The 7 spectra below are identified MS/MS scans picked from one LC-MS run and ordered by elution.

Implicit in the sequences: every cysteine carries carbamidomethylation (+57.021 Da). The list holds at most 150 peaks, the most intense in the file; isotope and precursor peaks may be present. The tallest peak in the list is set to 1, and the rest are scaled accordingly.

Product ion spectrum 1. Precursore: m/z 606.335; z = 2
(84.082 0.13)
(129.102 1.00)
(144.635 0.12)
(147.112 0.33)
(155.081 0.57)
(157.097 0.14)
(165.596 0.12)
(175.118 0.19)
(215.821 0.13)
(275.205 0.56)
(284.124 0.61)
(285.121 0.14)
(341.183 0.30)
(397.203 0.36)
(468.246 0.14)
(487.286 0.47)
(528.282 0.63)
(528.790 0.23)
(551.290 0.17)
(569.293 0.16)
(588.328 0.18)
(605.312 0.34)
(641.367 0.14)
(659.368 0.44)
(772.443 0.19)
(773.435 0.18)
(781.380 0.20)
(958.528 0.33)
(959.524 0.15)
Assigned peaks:
y_1 147.112
y_2 275.205
y_4 487.286
y_5 588.328
y_6 659.368
y_7 772.443
y_9 958.528
y_10^2 528.282
b_2 157.097
y_6-H2O 641.367
a_2 129.102
int PG 155.081
int PGE 284.124
int PGEL 397.203
int PGELAT 569.293
y_9 M+1 959.524
Proposed sequence: GVPGELATPDKK - 99%
Matched intensity: 72%
Source protein: Choline binding protein A (cbpA, A0A0H2US50)
Species: Streptococcus pneumoniae
Precursor neutral mass: 1210.655 Da
Order not shown by the fragments: G1-V2, G4-E5, P9-D10

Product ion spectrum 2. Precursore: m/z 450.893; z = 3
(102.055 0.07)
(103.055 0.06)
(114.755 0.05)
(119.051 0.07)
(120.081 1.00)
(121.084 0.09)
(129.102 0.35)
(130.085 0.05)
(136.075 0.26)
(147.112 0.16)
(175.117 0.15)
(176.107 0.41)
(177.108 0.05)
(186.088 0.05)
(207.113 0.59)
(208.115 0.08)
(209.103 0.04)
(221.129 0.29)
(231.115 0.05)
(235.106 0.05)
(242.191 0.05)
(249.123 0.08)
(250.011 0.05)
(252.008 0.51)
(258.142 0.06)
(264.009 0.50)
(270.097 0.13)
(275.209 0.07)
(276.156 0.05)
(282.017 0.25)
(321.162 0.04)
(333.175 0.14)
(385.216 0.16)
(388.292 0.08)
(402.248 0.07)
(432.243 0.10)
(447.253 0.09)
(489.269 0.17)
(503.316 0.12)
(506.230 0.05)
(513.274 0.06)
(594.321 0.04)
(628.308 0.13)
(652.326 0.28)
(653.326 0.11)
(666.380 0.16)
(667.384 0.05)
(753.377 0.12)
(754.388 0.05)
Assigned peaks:
y_1 147.112
y_4 447.253
y_5 594.321
b_3 385.216
b_4 513.274
y_1-H2O 129.102
y_1-NH3 130.085
y_2-NH3 258.142
immonium E 102.055
immonium F 120.081
immonium F M+1 121.084
Proposed sequence: RLDQDEFTAQK - 99%
Matched intensity: 28%
Source protein: DNA gyrase subunit A (gyrA, P72524)
Species: Streptococcus pneumoniae
Precursor neutral mass: 1349.657 Da
Order not shown by the fragments: R1-D3, D5-E6, T8-Q10
Likely co-fragmented peptide: FTYGVGEK/2 at m/z 450.73, with b_2 249.123, y_2 276.156, y_3 333.175, y_4 432.243, y_6 652.326, y_7 753.377

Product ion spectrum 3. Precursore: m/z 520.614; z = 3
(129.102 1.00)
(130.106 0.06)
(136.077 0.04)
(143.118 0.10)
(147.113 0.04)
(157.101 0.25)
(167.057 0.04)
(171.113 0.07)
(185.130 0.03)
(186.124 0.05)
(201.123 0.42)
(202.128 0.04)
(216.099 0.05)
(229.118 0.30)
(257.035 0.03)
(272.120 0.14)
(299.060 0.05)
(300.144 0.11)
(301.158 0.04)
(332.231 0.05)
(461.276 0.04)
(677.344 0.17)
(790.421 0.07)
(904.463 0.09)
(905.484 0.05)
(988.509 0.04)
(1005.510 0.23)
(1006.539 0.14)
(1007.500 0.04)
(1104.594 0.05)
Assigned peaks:
y_1 147.113
y_3 332.231
y_4 461.276
y_6 677.344
y_7 790.421
y_8 904.463
y_9 1005.510
y_10 1104.594
b_3 272.120
y_9-NH3 988.509
a_2 129.102
int AV-CO 143.118
int AV 171.113
int GK 186.124
int VT 201.123
int TN 216.099
int DL 229.118
a_2 M+1 130.106
int VT M+1 202.128
Proposed sequence: GVDLAVTNLSEEGKK - 99%
Matched intensity: 79%
Source protein: Lipoprotein (SP_0845, A0A0H2UPF3)
Species: Streptococcus pneumoniae
Precursor neutral mass: 1558.820 Da
Order not shown by the fragments: G1-D3, L4-A5, S10-E11, G13-K14

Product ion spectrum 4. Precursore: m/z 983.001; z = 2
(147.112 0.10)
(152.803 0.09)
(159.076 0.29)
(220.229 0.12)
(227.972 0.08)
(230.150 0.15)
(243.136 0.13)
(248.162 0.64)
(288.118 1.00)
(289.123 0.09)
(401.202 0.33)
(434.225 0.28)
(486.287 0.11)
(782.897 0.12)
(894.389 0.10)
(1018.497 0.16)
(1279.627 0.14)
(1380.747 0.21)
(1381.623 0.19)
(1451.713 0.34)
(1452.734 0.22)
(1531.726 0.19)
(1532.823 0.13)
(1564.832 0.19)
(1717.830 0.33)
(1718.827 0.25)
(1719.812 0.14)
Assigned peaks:
y_1 147.112
y_2 248.162
y_4 434.225
y_11 1279.627
y_13 1451.713
y_14^2 782.897
b_2 159.076
b_3 288.118
b_4 401.202
b_16 1717.830
y_2-H2O 230.150
b_3 M+1 289.123
b_16 M+1 1718.827
Proposed sequence: TGEILATTQRPTFDADTK - 90%
Matched intensity: 66%
Source protein: Penicillin-binding protein 2x (pbpX, P14677)
Species: Streptococcus pneumoniae
Precursor neutral mass: 1963.987 Da
Order not shown by the fragments: T1-G2, A6-T7, T8-D14, A15-D16

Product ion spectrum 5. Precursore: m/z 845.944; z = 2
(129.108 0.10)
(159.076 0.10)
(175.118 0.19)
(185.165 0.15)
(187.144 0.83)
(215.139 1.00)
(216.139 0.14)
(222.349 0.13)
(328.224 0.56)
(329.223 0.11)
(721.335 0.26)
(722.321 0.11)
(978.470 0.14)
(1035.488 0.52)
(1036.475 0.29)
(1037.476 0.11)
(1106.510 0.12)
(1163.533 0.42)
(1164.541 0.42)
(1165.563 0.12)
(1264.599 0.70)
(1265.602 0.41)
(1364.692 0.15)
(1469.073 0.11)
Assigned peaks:
y_1 175.118
y_6 721.335
y_9 978.470
y_10 1035.488
y_11 1106.510
y_12 1163.533
y_13 1264.599
b_2 215.139
b_3 328.224
a_2 187.144
int TG 159.076
y_12 M+1 1164.541
y_13 M+1 1265.602
Proposed sequence: TILVTGAGGSIGSEICR - 99%
Matched intensity: 79%
Source protein: Capsular polysaccharide biosynthesis protein (SP_0103, A0A0H2UMZ0)
Species: Streptococcus pneumoniae
Precursor neutral mass: 1689.873 Da
Order not shown by the fragments: T1-I2, G9-I11, G12-C16

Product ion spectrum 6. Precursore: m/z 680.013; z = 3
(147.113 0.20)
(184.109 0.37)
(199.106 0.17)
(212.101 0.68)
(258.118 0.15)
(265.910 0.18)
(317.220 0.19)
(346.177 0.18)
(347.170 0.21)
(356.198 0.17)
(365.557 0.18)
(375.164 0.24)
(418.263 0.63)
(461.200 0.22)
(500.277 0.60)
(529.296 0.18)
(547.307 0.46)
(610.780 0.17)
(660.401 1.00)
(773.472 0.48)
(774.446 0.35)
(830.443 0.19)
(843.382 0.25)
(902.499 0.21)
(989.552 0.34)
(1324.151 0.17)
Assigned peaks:
y_1 147.113
y_3 317.220
y_4 418.263
y_5 547.307
y_6 660.401
y_7 773.472
y_9 989.552
y_5-H2O 529.296
b_8-H2O 843.382
int PT 199.106
int PTF 346.177
int PTFD 461.200
Proposed sequence: APTFDELSTSSEILETGIK - 90%
Matched intensity: 53%
Source protein: ATP synthase subunit beta (atpD, Q97PT6)
Species: Streptococcus pneumoniae
Precursor neutral mass: 2037.017 Da
Order not shown by the fragments: A1-S10, S11-E12, G17-I18

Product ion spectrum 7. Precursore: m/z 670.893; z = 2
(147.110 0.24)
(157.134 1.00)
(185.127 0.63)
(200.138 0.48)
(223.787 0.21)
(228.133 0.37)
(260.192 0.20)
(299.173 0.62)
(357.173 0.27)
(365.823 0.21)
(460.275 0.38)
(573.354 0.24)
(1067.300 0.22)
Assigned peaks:
y_1 147.110
y_2 260.192
y_4 460.275
y_5 573.354
b_2 185.127
b_3 299.173
a_2 157.134
int LN-CO 200.138
int LN 228.133
int NIE 357.173
Proposed sequence: ALNIENIIAEIK - 99%
Matched intensity: 87%
Source protein: Large ribosomal subunit protein bL12 (rplL, P0A471)
Species: Streptococcus pneumoniae
Precursor neutral mass: 1339.771 Da
Order not shown by the fragments: A1-L2, I4-I7, A9-E10

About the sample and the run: The biological material was derived from Streptococcus pneumoniae TIGR4. Experimental condition: strain: TIGR4; material: purified 70S ribosome; extract: in-gel trypsin digest, three gel slices. The proteins were cleaved with trypsin. The peptides were measured on Q Exactive HF.